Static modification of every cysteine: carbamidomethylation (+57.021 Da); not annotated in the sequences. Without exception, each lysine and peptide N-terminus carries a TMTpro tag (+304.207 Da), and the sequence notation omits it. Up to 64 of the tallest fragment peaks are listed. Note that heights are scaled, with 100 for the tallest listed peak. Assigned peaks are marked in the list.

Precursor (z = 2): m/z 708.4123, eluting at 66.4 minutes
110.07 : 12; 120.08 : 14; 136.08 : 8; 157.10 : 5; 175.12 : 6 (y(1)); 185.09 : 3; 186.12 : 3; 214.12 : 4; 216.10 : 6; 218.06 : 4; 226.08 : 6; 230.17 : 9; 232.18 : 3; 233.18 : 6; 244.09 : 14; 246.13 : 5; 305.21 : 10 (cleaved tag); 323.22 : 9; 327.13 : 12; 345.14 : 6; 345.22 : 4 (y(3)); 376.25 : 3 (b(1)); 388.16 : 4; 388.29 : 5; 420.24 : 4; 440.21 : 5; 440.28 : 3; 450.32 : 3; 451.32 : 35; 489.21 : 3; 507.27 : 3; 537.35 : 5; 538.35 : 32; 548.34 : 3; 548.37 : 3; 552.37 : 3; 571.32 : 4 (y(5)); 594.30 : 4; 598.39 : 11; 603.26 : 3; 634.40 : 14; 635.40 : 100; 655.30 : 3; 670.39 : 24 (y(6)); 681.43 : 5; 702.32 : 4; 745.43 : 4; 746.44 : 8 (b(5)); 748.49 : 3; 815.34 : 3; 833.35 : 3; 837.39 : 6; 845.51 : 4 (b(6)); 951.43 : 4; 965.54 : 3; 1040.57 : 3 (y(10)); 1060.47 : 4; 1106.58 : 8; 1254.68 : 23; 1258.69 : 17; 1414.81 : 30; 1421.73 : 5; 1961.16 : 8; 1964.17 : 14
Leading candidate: AALADVPELGR - highly likely, 90%
Molecular formula: C56[13C]7H107N15[15N]2O19; Theoretical neutral mass: 1414.8105 Da; Mass error: -0.3 ppm; Protein: 1,4-alpha-glucan branching enzyme (Gbe1, A0A0G2JTB2); Taxon: Rattus norvegicus; Neutral mass: 1414.810 Da

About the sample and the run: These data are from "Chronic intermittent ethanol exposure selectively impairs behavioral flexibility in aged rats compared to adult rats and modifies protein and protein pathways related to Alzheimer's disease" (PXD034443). This sample is of Rattus norvegicus origin. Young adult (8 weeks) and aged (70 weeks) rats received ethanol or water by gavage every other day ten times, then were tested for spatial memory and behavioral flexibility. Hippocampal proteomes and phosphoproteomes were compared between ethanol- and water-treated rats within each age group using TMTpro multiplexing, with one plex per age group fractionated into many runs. Sample details: material: hippocampus; time: aged (70 weeks old at start); tmt mix: ethanol gavage and water gavage rats; fraction: 21. Proteolysis: trypsin. These spectra were measured on Q Exactive HF.